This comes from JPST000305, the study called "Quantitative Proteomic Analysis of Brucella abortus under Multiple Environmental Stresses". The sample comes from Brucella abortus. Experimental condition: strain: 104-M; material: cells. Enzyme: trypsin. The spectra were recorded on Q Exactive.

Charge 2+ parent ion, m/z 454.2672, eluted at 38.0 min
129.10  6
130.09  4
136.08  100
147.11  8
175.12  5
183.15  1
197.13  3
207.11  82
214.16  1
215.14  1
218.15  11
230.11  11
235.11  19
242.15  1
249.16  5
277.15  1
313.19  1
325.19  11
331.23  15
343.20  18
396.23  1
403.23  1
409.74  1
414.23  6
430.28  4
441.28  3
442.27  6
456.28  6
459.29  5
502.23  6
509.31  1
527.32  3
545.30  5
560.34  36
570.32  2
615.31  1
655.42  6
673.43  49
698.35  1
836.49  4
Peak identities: {"147.11": "y1 +K", "218.15": "y2 +A", "331.23": "y3 +L", "459.29": "y4 +Q", "560.34": "y5 +T", "673.43": "y6 +L", "836.49": "y7 +Y", "235.11": "b2 +AY", "130.09": "y1-NH3", "441.28": "y4-H2O", "442.27": "y4-NH3", "655.42": "y6-H2O", "409.74": "y7-H2O(2+)", "207.11": "a2", "197.13": "internal LT-H2O", "214.16": "internal QL-CO", "215.14": "internal LT", "230.11": "internal TQ", "242.15": "internal QL", "249.16": "internal YL-CO", "277.15": "internal YL", "313.19": "internal QLA", "325.19": "internal LTQ-H2O", "343.20": "internal LTQ", "414.23": "internal TQLA", "456.28": "internal LTQL", "136.08": "imm. Y"}
Top candidate: AYLTQLAK - confident, 99%
PTMs: none; Precursor error: +2.6 ppm; Matched intensity: 92%; Backbone bonds with an ion: 7 of 7; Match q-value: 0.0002; Protein match: Aminopeptidase P (BruAb1_1413, Q57C91); Organism: Brucella abortus; Observed mass: 906.520 Da